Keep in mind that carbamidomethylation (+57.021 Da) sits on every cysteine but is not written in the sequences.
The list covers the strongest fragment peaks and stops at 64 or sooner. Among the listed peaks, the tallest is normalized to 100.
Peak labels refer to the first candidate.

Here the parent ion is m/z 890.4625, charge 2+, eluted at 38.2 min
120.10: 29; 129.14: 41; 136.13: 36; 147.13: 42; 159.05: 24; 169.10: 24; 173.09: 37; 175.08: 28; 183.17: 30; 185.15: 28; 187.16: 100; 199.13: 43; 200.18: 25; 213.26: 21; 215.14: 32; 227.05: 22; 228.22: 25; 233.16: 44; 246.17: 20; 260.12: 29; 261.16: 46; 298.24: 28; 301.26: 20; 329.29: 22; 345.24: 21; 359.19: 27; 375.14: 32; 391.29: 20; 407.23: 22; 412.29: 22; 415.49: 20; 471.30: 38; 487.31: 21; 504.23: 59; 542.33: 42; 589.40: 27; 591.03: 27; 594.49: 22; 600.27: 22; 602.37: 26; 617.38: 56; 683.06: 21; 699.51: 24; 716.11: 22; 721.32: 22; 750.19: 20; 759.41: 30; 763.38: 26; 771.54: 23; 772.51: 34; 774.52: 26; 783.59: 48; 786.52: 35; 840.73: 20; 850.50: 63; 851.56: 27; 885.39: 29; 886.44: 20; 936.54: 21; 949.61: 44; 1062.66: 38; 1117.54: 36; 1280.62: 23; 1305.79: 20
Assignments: {"147.13": "y1", "260.12": "y2", "359.19": "y3", "763.38": "y7", "850.50": "y8", "949.61": "y9", "1062.66": "y10", "1305.79": "y12", "783.59": "y14 2+", "215.14": "b2", "589.40": "b5", "129.14": "y1-H2O", "471.30": "y4-NH3", "542.33": "y5-NH3", "187.16": "a2", "136.13": "Imm-Y", "851.56": "y8 isotope"}
Leading candidate: TLPYNELVSGM(ox)AEVIK
Assignment confidence: firm
PTMs: oxidation on M11 | Elemental formula: C79H130N18O26S | Monoisotopic mass: 1778.9124 Da | Mass error: -1.1 ppm | Explained intensity: 34% | Cleavages seen: 10 of 15 | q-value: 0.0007 | Residues whose order the peaks leave open: T1-L2, P3-Y4, G10-E13

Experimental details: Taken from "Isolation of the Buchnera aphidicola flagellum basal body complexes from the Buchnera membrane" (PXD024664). Organism(s): Buchnera aphidicola str. APS (Acyrthosiphon pisum). The sample: strain: APS (symbiont of Acyrthosiphon pisum); material: Buchnera cells isolated from pea aphids; host: Acyrthosiphon pisum line LSR1, 4th instar. The enzyme used for digestion was trypsin. Instrument for these spectra: Orbitrap Fusion. Fragment tolerance: 0.5 m/z.